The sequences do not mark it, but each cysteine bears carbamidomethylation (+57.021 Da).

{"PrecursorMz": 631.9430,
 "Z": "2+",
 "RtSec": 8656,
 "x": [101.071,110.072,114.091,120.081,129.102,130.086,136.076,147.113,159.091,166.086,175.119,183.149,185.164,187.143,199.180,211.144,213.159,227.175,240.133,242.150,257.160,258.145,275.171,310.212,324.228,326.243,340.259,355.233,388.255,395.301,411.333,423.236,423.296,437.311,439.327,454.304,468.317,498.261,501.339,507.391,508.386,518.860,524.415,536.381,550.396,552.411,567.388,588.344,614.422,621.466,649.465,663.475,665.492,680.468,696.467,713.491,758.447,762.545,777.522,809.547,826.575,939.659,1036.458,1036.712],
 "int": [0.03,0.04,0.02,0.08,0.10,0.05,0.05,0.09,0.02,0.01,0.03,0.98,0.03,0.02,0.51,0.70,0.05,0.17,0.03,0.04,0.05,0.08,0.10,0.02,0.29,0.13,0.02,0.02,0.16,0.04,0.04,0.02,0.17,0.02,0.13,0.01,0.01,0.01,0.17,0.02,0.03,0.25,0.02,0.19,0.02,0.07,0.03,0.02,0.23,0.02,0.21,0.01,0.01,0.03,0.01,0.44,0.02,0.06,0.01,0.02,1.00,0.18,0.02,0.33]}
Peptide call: LIPIIVLLLQK
Estimated confidence: 0.99
Modifications: none
Elemental formula: C63H115N13O13
Monoisotopic mass: 1261.8737 Da
Mass error: -1.8 ppm
Bonds covered: 9 of 10
Protein's organism: Mus musculus
Neutral mass: 1261.871 Da
Residues whose order the peaks leave open: none
Interpreted peaks: y7 (826.575), internal IP-CO (183.149), internal IP (211.144), a2 (199.180), y6 (713.491), y9 (1036.712), b3 (324.228), y9²⁺ (518.860), y5 (614.422), b6 (649.465), internal PIIVL (536.381), y8 (939.659), b2 (227.175), internal PIIV (423.296), y4 (501.339), y3 (388.255), internal IIV (326.243), internal IIVL (439.327), y2 (275.171), y1-H2O (129.102), y1 (147.113), y2-NH3 (258.145), b7 (762.545), y2-H2O (257.160), internal IV (213.159), y1-NH3 (130.086), internal LQ (242.150), internal IV-CO (185.164), Imm-Q (101.071), b4 (437.311), y7-NH3 (809.547), b5 (550.396), internal LLQ (355.233), internal LLL (340.259), a6 (621.466), internal LLLQ (468.317), y6-NH3 (696.467)

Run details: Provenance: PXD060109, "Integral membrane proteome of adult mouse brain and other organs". Species of origin: Mus musculus. Sample conditions: genotype: wild type; material: spleen; extract: integral membrane fraction (carbonate-extracted); time: adult. Proteolytic enzyme: trypsin.